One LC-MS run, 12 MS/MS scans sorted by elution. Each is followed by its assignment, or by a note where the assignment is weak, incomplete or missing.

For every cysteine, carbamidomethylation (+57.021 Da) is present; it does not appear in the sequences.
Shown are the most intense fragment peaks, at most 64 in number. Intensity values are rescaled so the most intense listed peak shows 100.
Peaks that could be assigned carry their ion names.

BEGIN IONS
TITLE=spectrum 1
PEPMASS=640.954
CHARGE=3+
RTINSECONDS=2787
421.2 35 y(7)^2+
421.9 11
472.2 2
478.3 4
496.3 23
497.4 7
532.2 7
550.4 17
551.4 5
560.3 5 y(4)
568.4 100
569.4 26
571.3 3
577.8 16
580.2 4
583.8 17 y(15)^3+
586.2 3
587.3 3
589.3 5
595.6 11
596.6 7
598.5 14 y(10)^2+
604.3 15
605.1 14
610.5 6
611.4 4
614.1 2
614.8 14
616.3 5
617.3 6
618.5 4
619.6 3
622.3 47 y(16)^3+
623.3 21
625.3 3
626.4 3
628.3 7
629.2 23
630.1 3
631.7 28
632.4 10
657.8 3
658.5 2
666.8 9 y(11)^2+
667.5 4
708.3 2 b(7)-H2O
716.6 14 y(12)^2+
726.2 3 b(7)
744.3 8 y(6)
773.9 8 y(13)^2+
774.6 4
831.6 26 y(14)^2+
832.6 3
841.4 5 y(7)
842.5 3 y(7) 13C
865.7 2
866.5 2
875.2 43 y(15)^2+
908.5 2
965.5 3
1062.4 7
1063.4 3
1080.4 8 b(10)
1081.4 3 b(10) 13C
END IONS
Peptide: GDSDDVHPQEPPSFTHR
Certainty: 99%
Mods: none

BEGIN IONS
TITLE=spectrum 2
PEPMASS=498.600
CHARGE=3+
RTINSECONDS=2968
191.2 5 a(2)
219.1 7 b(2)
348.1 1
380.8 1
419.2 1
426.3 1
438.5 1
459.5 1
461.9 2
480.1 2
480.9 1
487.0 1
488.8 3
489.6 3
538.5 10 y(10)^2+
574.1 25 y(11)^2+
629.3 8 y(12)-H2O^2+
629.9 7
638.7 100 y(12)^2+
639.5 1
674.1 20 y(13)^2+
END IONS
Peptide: FAEAAEDTTVAIKK
Certainty: 99%
Mods: none

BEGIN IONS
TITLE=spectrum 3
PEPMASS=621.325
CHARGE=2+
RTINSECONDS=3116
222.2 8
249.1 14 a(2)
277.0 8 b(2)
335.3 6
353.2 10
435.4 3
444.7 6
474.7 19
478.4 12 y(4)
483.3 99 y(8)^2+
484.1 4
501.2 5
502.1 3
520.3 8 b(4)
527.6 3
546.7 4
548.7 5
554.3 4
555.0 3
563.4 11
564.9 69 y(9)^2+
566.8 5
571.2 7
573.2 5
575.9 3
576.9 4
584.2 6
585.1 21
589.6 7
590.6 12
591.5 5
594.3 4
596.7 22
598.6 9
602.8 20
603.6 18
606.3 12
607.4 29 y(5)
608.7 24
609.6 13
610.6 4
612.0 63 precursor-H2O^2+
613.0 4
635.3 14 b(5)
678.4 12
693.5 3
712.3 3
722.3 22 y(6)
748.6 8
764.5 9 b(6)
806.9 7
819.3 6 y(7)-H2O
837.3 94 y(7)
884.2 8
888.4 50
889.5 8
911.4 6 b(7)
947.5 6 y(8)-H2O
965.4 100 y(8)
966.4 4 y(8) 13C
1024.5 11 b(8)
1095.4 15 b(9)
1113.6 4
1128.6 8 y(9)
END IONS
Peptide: IYKDDEFLAK
Certainty: 99%
Mods: none

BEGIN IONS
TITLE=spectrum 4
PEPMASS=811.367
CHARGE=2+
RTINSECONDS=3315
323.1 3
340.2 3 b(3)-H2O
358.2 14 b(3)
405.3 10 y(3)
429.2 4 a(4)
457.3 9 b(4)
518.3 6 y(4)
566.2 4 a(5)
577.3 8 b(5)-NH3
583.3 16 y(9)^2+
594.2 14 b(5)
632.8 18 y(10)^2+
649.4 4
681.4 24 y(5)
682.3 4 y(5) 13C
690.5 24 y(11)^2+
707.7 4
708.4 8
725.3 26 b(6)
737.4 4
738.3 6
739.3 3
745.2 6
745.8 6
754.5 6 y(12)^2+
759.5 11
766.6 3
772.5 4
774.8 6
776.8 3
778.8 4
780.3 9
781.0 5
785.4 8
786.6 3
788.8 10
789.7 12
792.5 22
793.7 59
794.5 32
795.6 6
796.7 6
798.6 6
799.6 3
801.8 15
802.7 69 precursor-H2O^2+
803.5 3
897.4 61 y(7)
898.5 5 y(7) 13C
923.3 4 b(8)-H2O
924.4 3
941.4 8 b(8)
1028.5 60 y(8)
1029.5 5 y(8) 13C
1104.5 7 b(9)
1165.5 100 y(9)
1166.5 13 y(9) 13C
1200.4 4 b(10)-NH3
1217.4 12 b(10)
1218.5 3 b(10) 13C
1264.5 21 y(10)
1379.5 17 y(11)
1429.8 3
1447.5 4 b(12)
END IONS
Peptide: NQDVHMSEYITER
Certainty: 99%
Mods: none

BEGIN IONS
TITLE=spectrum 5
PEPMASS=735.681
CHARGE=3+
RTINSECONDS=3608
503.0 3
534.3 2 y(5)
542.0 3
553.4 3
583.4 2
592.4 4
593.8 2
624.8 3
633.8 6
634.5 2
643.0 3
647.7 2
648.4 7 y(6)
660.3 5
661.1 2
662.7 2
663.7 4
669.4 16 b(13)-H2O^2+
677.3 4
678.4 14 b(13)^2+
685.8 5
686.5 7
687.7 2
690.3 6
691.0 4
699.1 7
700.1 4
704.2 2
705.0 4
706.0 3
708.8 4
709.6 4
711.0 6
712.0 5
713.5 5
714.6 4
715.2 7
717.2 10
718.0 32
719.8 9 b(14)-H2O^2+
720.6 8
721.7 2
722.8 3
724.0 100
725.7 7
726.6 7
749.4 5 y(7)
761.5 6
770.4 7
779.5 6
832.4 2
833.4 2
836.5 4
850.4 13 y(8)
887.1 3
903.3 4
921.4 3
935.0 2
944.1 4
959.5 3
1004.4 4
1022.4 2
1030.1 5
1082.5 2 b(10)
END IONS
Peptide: SANHTLTDELTTATTNTNGDK
Certainty: 99%
Mods: none

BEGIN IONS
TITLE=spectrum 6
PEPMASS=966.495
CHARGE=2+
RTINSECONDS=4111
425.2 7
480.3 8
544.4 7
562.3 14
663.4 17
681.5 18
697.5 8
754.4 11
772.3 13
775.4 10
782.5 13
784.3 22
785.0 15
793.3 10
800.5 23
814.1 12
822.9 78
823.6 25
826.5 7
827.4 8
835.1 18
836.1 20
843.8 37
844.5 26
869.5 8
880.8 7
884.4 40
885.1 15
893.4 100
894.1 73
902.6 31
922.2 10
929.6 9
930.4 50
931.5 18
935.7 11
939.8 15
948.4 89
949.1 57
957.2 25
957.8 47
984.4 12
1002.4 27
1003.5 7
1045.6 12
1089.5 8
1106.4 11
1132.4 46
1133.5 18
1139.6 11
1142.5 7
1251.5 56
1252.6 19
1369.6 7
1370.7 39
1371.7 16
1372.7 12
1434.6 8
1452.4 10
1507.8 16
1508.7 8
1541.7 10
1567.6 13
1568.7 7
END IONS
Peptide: none found

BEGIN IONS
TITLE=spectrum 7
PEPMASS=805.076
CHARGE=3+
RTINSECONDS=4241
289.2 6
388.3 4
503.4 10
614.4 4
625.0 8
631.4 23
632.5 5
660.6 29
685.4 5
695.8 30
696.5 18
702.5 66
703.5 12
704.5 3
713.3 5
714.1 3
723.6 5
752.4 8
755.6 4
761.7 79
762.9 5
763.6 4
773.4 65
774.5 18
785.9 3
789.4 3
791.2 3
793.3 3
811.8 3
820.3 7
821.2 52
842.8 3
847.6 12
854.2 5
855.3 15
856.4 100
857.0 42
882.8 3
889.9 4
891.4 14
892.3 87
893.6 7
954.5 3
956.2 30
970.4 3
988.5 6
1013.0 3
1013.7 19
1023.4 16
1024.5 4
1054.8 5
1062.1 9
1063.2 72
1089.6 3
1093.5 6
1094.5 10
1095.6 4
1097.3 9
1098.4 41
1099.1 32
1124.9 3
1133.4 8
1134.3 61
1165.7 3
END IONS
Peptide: none found

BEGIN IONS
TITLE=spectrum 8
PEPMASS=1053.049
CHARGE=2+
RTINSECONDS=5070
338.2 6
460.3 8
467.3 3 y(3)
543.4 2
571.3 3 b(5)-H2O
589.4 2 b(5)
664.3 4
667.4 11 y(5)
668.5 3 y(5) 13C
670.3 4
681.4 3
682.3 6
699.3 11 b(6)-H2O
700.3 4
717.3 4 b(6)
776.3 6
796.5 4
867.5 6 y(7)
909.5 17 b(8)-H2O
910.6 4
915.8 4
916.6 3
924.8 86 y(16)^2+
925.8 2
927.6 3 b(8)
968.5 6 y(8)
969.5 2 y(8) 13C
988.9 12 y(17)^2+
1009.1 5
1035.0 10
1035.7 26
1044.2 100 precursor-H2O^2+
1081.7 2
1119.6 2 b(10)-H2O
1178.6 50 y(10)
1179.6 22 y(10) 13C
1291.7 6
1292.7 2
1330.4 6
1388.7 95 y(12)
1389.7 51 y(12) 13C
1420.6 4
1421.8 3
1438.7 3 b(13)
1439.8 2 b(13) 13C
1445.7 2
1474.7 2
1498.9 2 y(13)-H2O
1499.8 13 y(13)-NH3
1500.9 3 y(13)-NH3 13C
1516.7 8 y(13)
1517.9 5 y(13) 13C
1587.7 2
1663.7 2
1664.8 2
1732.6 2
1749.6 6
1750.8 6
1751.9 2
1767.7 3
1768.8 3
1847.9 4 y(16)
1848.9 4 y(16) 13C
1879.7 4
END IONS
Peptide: EKPSFQPLPLTAESLEYR
Certainty: 99%
Mods: none

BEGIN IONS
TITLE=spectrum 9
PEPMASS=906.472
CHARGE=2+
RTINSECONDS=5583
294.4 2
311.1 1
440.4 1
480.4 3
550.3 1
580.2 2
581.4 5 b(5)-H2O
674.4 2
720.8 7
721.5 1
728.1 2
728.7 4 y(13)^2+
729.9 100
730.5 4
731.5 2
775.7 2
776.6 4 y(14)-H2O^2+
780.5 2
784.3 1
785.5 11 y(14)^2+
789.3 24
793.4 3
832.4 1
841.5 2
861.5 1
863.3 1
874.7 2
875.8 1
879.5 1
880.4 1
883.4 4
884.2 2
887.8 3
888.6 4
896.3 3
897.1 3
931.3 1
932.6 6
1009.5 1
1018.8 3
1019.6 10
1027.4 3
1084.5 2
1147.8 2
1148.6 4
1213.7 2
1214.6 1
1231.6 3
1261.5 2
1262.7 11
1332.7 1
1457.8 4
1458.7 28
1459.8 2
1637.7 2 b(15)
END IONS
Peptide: LEISRDGGPRANEELR
Certainty: 85%
Mods: none

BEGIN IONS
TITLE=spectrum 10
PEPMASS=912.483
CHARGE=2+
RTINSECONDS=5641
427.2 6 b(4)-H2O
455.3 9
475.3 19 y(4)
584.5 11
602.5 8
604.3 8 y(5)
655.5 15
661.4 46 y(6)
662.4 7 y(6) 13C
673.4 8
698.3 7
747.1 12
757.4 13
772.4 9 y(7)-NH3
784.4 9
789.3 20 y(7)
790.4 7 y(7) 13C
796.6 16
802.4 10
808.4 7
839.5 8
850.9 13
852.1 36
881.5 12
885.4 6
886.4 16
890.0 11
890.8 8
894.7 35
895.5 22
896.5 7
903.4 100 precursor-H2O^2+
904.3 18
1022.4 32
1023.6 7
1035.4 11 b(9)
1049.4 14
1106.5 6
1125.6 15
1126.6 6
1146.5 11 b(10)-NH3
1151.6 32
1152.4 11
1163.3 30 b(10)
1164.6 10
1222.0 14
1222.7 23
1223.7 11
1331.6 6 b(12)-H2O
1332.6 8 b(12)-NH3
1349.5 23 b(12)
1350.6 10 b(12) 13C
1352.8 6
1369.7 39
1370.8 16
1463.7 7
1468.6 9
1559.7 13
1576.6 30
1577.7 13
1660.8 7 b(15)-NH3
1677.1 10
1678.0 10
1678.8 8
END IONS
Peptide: FIIAECITSQGESLKK
Certainty: 90%
Mods: only the fixed ones

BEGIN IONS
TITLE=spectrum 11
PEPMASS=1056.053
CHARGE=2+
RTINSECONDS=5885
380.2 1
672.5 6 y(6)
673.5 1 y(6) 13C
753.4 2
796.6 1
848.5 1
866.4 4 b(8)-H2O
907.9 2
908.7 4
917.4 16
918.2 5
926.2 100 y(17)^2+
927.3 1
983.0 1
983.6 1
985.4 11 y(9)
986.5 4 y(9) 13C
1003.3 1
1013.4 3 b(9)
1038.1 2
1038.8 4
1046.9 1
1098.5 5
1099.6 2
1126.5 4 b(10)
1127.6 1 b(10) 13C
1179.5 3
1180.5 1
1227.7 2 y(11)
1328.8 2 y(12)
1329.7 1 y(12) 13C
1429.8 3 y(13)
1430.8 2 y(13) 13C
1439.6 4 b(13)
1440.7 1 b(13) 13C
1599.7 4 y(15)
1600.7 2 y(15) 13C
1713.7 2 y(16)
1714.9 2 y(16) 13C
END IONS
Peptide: YPHNGLTTELPTDLGELLK
Certainty: 99%
Mods: none

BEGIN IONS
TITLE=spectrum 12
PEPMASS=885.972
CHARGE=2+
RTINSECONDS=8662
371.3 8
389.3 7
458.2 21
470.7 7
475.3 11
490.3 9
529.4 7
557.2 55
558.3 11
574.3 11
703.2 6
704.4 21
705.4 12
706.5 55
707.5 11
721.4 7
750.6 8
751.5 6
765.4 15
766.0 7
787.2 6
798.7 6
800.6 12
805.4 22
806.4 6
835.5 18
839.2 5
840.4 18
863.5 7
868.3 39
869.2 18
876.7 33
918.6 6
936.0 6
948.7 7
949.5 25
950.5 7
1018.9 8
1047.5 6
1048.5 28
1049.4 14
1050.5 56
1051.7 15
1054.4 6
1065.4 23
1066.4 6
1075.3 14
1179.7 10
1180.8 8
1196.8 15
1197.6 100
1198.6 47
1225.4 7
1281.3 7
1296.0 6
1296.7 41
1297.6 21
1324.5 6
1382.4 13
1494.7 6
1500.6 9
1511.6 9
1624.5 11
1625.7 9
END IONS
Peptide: no peptide assigned

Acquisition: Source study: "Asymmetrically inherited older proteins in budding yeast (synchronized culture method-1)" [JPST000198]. The analysed material came from Saccharomyces cerevisiae. The study looks for older proteins that are asymmetrically kept by budding yeast mother cells during division. Cells were synchronized in G1 with alpha-factor mating pheromone, then grown through one cycle while newly made proteins were labelled with a stable isotope amino acid. Mother and daughter cells were then separated and analysed in three datasets, each split into fractions. The sample: material: daughter cells; treatment: alpha-factor synchronization; time: one cell cycle after G1 release; fraction: fraction 5. The sample was digested using trypsin. The data come from LTQ Orbitrap. Expect fragment mass errors of up to 0.5 m/z.